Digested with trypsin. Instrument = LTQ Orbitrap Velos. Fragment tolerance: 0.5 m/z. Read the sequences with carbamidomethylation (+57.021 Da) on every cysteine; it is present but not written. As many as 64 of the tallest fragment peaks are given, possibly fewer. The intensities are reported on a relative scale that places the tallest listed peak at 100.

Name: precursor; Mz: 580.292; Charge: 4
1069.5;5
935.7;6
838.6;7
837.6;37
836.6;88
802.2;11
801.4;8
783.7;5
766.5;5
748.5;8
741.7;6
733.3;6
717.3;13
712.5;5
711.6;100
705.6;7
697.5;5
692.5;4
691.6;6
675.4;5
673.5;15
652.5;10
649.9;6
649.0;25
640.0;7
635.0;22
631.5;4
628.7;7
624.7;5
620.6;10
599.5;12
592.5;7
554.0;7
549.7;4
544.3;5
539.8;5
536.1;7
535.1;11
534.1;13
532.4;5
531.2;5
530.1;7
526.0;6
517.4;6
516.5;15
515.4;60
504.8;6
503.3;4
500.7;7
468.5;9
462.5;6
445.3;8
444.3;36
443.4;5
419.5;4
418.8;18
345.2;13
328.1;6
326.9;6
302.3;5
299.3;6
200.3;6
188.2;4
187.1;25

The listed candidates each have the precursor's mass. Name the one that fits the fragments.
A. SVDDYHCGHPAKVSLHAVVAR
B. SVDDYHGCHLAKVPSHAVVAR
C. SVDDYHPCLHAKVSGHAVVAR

Option B, SVDDYHGCHLAKVPSHAVVAR. Matched b and y ions by option: 18 for A, 26 for B and 16 for C.

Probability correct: 99%
Matched peaks: 187.1 [b2] | 302.3 [b3] | 345.2 [y3] | 418.8 [y8++] | 444.3 [y4] | 445.3 [y4 M+1] | 468.5 [y9++] | 515.4 [y5] | 516.5 [y5 M+1] | 532.4 [y10++] | 624.7 [y12++] | 635.0 [y17+++] | 652.5 [y6] | 711.6 [y19+++] | 717.3 [b6] | 801.4 [y15++] | 836.6 [y8] | 837.6 [y8 M+1]